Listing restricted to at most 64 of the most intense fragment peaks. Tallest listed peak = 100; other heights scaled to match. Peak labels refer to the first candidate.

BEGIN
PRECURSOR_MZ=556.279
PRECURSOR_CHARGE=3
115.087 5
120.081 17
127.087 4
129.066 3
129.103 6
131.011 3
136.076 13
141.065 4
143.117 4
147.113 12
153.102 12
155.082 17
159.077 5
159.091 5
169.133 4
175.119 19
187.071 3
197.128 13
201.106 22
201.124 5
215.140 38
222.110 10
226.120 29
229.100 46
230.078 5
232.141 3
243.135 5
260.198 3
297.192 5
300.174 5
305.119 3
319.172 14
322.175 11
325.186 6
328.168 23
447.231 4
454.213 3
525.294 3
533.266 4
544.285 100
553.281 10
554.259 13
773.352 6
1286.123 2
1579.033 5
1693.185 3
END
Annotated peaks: 175.119: y_1 +R | 232.141: y_2 +G | 319.172: y_3 +S | 447.231: y_4 +Q | 544.285: y_5 +P | 773.352: y_7 +ND | 243.135: b_2 +EL | 322.175: b_3-H2O | 215.140: a_2 | 226.120: PGA internal | 325.186: VPGA internal | 328.168: PMV internal | 553.281: PMVPGA internal | 554.259: PGAVND internal
Proposed peptides: {"ELPMVPGAVNDPQSGR": "90%"}
PTMs: none
Chemical formula: C70H115N21O24S
Calculated mass: 1665.8145 Da
Protein match: WSC domain-containing protein (SMACR_04850, A0A8S8ZXU5)
Position in protein: 597-612
Neutral mass: 1665.815 Da
Order not fixed by the main ion series: E1-L2, P3-V9, N10-D11

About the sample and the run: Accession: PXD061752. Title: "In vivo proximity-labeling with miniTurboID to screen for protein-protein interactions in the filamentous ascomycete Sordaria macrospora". Source species: Sordaria macrospora. Mycelium grown 3 days in BMM, biotin pulse; lysis, Strep-Tactin affinity capture of biotinylated proteins, SDS-PAGE, in-gel trypsin digestion, C18 StageTips; nanoLC C18 on Q Exactive HF, data-dependent top10 HCD; MaxQuant LFQ. The sample: material: mycelium, biotin affinity-enriched proteins; medium: Biomalt maize medium. Enzyme: trypsin. For these measurements the instrument was Q Exactive HF. Fragments with a clear isotope pattern were recalculated as singly charged ions.